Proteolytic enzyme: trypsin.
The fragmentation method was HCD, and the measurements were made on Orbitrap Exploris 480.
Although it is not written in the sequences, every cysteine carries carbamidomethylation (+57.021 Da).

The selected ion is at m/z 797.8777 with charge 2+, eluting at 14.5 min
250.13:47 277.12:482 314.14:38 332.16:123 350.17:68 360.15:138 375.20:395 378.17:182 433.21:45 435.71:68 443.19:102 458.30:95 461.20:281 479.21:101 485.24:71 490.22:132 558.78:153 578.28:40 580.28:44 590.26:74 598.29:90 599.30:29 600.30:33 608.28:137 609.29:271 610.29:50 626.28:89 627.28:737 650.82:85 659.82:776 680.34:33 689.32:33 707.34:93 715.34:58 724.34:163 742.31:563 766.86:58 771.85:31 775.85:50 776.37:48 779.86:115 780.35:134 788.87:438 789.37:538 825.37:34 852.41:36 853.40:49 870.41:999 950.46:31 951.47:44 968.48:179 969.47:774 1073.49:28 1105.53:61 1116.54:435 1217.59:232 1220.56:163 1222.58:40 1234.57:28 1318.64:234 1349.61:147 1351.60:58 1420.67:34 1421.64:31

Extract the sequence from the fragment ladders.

Precursor m/z = 797.8777, charge = 2+, neutral mass = 1593.741 Da.

y ladder as read from the C-terminus, with water plus a proton (19.018) as the base:
y(n) 375.20: +356.18 = a gap (residues unknown)
y(n) 490.22: +115.02 = D
y(n) 627.28: +137.06 = H
y(n) 742.31: +115.03 = D
y(n) 870.41: +128.10 = K
y(n) 969.47: +99.06 = V
y(n) 1116.54: +147.07 = F
y(n) 1217.59: +101.05 = T
y(n) 1318.64: +101.05 = T
Interval from the last y ion to the full peptide (MH+): 276.11 = a mass that would fit E + F

b series, N-terminal residue first, counted from a proton (1.007):
b2 277.12: +276.11 = a mass that would fit E + F
b3 378.17: +101.05 = T
b4 479.21: +101.04 = T
b5 626.28: +147.07 = F
b(n) 968.48: +342.20 = a mass that would fit R + W
b(n) 1105.53: +137.05 = H
b(n) 1220.56: +115.03 = D
b(n) 1349.61: +129.05 = E
Mass difference, last b ion to MH+ minus H2O: 227.13 = a mass that would fit A + R, or L/I + N, or Q + V

Combined: [276.11 Da]TTFVKDHDE[227.13 Da]. These steps give only the mass of each gap.

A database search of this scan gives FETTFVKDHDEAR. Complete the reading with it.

FE weighs 276.111, for the gap of 276.11.
AR weighs 227.138, for the gap of 227.13.
Whole peptide: calculated 1593.742 Da, measured 1593.741.

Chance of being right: 0.99
Labelled peaks:
mz,ion
870.41,y7
659.82,y11^2+
969.47,y8
627.28,y5
742.31,y6
789.37,precursor-17^2+
277.12,b2
788.87,precursor-18^2+
1116.54,y9
375.20,y3
461.20,b4-18
609.29,y10^2+
1318.64,y11
1217.59,y10
378.17,b3
968.48,b8
1220.56,b10
724.34,y12^2+
558.78,y9^2+
1349.61,b11
360.15,b3-18
608.28,b5-18
490.22,y4
479.21,b4
707.34,b6-18
598.29,a5
626.28,b5
650.82,y11-18^2+
485.24,y8^2+
350.17,a3
435.71,y7^2+
1105.53,b9
715.34,y12-18^2+
951.47,y8-18
600.30,y10-18^2+
950.46,b8-18